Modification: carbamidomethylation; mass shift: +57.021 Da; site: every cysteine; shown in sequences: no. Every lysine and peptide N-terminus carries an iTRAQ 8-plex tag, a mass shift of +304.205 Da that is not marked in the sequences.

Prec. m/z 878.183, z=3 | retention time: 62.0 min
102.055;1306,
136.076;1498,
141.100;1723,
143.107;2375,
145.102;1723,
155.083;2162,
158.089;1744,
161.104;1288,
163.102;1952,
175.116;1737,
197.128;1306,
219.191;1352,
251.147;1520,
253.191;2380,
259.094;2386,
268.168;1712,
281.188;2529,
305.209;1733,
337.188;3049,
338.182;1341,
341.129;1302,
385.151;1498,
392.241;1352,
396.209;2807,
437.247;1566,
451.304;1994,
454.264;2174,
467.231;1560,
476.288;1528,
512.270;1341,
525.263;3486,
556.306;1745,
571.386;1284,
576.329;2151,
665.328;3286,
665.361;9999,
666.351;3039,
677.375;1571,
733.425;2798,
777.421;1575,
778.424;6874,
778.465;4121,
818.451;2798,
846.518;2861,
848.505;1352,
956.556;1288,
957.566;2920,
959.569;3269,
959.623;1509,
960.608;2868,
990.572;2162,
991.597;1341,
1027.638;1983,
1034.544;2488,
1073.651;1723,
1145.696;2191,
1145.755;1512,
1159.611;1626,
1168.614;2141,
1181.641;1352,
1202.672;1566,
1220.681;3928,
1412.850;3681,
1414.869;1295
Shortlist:
1) SASDIVLTEPGLSVIISAVLTSR | 90%
Mods: only the fixed ones
Theoretical neutral mass: 2631.5002 Da
Observed mass: 2631.527 Da
Identified fragments: 102.055 = Imm-E, 175.116 = y1, 268.168 = int(PGL), 392.241 = b1, 454.264 = int(PGLSV), 476.288 = y4, 665.328 = b4, 733.425 = y7, 778.424 = b5, 846.518 = y8, 990.572 = b7, 1145.696 = y11, 1202.672 = b9-H2O, 1220.681 = b9, 1412.850 = y14

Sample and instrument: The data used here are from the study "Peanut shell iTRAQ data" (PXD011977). In terms of species, the sample is from Arachis hypogaea. Digestion: trypsin. Measured on TripleTOF 5600.